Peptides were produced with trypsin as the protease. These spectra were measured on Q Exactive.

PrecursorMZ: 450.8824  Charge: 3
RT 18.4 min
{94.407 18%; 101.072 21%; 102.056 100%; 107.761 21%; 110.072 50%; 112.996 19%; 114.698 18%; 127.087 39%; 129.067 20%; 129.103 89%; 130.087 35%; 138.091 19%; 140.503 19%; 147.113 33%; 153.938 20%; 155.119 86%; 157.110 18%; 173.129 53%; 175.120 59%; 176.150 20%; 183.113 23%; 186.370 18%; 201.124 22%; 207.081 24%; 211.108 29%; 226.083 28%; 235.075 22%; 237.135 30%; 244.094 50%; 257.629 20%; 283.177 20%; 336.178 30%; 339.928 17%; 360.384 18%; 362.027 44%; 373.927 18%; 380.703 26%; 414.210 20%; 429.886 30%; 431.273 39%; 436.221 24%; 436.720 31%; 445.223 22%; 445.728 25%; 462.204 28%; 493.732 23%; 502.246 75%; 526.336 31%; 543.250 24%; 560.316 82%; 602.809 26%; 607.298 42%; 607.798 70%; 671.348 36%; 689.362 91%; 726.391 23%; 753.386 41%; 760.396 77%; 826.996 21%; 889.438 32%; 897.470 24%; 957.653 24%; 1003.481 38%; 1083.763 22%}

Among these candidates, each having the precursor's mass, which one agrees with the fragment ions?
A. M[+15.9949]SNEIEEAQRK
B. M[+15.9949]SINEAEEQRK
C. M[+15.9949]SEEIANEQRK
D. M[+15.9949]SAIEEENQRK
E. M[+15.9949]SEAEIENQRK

The answer is M[+15.9949]SINEAEEQRK, option B.

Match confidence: 99%
Fragment annotation: 101.072 is imm. Q, 102.056 is imm. E, 129.103 is y1-H2O, 130.087 is y1-NH3, 147.113 is y1, 207.081 is a2, 235.075 is b2, 336.178 is y5-H2O++, 380.703 is y6++, 414.210 is internal EQR, 431.273 is y3, 436.221 is y7-H2O++, 445.223 is y7++, 445.728 is y7++ 13C, 462.204 is b4, 493.732 is y8-NH3++, 502.246 is y8++, 543.250 is internal EEQR, 560.316 is y4, 671.348 is y5-H2O, 689.362 is y5, 760.396 is y6, 889.438 is y7, 1003.481 is y8